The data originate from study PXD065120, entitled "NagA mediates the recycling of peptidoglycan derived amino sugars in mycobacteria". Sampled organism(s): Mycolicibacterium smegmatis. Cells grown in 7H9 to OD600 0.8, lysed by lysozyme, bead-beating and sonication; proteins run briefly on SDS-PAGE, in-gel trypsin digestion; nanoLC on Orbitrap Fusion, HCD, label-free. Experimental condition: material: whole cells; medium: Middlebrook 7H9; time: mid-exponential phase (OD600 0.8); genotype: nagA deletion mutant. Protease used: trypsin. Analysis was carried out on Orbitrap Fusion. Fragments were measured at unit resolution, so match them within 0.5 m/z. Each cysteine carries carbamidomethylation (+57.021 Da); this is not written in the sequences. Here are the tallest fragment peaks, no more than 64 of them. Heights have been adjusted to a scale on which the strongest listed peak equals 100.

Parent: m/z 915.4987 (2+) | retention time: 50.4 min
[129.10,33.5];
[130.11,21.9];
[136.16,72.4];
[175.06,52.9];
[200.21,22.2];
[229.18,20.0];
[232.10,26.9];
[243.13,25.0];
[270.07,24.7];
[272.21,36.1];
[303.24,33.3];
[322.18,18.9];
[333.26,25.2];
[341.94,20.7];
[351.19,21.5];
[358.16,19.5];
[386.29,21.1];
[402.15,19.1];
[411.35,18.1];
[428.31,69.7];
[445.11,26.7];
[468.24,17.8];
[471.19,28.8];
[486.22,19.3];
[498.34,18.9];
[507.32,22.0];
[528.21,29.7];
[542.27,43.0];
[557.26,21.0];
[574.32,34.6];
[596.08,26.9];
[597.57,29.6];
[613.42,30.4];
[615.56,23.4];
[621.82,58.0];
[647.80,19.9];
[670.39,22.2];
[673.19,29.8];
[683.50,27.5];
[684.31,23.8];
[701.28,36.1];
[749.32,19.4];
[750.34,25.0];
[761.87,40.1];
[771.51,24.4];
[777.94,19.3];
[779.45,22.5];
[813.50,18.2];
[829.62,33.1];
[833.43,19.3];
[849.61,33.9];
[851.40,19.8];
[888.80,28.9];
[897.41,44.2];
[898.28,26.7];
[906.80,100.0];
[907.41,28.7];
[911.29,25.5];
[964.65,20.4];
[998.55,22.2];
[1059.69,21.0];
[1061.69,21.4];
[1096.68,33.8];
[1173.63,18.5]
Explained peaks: [(175.06, "y1"), (200.21, "b2"), (270.07, "b3-NH3"), (272.21, "y2"), (358.16, "a4"), (386.29, "b4"), (428.31, "y3"), (621.82, "y10++"), (683.50, "b7-H2O"), (701.28, "b7"), (851.40, "y15++"), (906.80, "precursor-H2O++"), (1061.69, "b10")]
Peptide: KASVSDITVCILDRPR, probability 0.99
Calculated monoisotopic mass: 1828.9829 Da; Precursor mass error: -0.0 ppm; Cleavages seen: 9 of 15; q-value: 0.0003; Species: Mycolicibacterium smegmatis; Observed mass: 1828.983 Da; Stretches of unproven order: S3-V4, S5-D6, T8-C10, I11-D13